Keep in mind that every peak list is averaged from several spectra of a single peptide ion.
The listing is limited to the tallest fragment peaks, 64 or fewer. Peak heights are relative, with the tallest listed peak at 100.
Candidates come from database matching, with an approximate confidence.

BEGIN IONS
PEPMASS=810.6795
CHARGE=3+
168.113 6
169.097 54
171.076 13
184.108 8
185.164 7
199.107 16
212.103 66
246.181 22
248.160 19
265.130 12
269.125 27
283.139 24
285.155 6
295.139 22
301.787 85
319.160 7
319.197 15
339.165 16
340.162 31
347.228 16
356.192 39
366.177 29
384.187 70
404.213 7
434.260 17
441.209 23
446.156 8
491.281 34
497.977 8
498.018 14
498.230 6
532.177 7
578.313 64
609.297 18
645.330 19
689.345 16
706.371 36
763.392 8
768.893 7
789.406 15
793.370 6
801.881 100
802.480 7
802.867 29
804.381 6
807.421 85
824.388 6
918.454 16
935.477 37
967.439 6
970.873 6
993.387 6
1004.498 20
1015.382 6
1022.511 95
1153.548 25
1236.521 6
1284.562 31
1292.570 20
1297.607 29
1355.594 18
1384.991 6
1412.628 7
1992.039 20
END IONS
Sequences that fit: {"APNTPAS[Phospho]GANGDGSMSQTQSGSTVK": 0.75, "APNT[Phospho]PASGANGDGSMSQTQSGSTVK": 0.15, "APNTPASGANGDGS[Phospho]MSQTQSGSTVK": 0.05}
Positional isomers that this scan does not fully resolve.
Annotation for the leading candidate: y2 = 246.181; y3 = 347.228; y4 = 434.260; y5 = 491.281; y6 = 578.313; y7 = 706.371; y8 = 807.421; y8²⁺ = 404.213; y9 = 935.477; y10 = 1022.511; y11 = 1153.548; y13 = 1297.607; y14 = 1412.628; b2 = 169.097; b3 = 283.139; b4 = 384.187; y7-NH3 = 689.345; y8-H2O = 789.406; y9-NH3 = 918.454; y10-H2O = 1004.498; b3-H2O = 265.130; b4-H2O = 366.177; a4 = 356.192; int. PN-CO = 184.108; int. TP = 199.107; int. PN = 212.103

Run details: Origin (species): Escherichia coli. Frag. method: HCD.